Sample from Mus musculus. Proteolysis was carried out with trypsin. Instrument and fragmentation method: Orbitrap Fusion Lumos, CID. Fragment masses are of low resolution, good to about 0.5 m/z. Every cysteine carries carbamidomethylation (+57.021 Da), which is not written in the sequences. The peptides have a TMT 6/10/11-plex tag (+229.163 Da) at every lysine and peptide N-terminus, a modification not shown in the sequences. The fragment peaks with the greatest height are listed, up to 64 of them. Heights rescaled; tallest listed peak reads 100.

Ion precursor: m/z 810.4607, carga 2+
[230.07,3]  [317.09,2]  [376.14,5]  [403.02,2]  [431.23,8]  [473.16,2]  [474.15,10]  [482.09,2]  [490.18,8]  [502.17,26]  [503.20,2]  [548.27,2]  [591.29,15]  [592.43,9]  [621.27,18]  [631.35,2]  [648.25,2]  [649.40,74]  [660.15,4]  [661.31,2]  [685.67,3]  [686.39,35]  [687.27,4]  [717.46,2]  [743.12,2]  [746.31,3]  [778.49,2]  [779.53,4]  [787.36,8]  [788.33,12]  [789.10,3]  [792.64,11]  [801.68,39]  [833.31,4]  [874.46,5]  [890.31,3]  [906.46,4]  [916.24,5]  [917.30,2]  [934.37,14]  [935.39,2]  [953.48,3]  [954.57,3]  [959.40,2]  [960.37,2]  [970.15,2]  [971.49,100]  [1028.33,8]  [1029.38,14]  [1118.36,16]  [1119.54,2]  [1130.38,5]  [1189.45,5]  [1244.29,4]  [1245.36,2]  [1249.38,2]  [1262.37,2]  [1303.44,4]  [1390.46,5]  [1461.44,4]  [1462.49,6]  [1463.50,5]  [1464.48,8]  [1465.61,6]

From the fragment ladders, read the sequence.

The precursor has m/z 810.4607 and charge 2+, which gives a neutral mass of 1618.907 Da.

Take water plus a proton (19.018) as the start and read the y series from the C-terminus:
y1 376.14: +357.12 = K(+229.16)
y2 490.18: +114.04 = N
y4 686.39: +196.21 = a gap consistent with P + V
y5 787.36: +100.97 = T
y6 874.46: +87.10 = S
y7 971.49: +97.03 = P
y8 1118.36: +146.87 = F
y9 1189.45: +71.09 = A
y10 1303.44: +113.99 = N
Remainder from the last y ion to MH+: 316.47 = S with the terminal +229.16

From a start of one proton (1.007), the b ions read from the N-terminal end:
b1 317.09: +316.08 = S with the terminal +229.16
b2 431.23: +114.14 = N
b3 502.17: +70.94 = A
b4 649.40: +147.23 = F
b5 746.31: +96.91 = P
b6 833.31: +87.00 = S
b7 934.37: +101.06 = T
b9 1130.38: +196.01 = a gap consistent with P + V
Gap from the last b ion to MH+ - H2O: 471.52 = a gap consistent with K(+229.16) + N

Partial sequence: SNAFPST(196.01 Da)NK.

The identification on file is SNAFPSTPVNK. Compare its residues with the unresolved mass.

The gap of 196.01 is PV, calculated 196.121.
Whole peptide: calculated 1618.908 Da, measured 1618.907.

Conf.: 0.99
Labelled peaks: b1 = 317.09; y1 = 376.14; a2 = 403.02; b2 = 431.23; y2-NH3 = 473.16; a3 = 474.15; y2 = 490.18; b3 = 502.17; b3 13C = 503.20; a4 = 621.27; b4 = 649.40; y4 = 686.39; y4 13C = 687.27; b5 = 746.31; y5 = 787.36; prec-H2O^2+ = 801.68; b6 = 833.31; y6 = 874.46; a7 = 906.46; b7-H2O = 916.24; b7 = 934.37; b7 13C = 935.39; y7-H2O = 953.48; y7 = 971.49; y8 = 1118.36; y8 13C = 1119.54; b9 = 1130.38; y9 = 1189.45; y10 = 1303.44